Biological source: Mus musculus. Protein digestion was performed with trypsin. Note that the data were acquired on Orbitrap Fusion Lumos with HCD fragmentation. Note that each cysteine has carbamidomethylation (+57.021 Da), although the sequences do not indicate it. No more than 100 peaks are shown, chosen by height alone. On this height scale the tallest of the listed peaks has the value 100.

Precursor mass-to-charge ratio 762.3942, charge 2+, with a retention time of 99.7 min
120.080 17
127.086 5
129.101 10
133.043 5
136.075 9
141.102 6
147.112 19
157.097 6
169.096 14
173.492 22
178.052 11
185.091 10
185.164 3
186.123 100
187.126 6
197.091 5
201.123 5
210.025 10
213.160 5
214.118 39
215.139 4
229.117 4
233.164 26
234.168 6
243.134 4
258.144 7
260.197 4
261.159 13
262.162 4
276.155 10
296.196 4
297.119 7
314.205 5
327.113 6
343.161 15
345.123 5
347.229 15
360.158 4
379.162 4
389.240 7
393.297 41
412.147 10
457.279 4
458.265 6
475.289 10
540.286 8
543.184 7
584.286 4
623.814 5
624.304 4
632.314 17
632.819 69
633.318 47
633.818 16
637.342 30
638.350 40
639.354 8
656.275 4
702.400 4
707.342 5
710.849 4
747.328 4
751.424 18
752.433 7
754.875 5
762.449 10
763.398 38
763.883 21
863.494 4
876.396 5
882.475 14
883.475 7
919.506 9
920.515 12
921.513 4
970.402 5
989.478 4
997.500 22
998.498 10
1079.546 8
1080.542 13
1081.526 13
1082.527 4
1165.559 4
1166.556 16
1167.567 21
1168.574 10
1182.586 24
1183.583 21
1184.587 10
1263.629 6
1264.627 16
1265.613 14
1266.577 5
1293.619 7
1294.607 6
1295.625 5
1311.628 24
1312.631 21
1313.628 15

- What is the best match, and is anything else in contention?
  FLPSCGSSSVILEK
Confidence: 0.99

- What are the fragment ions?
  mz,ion
147.112,y1 +K
276.155,y2 +E
389.240,y3 +L
919.506,y9
1079.546,y10 +C
1166.556,y11 +S
1263.629,y12 +P
632.314,y12++
261.159,b2 +FL
129.101,y1-H2O
258.144,y2-H2O
233.164,a2
120.080,imm. F
133.043,imm. C(cam)
234.168,a2 M+1
262.162,b2 M+1
1167.567,y11 M+1
1168.574,y11 M+2
Another precursor seems to contribute: NVEGQDMLYQSLK [z=2] - b2 214.118, y2 260.197, b3 343.161, y3 347.229, y4 475.289, y5 638.350, y7 882.475, y8 997.500, y10 1182.586, y11 1311.628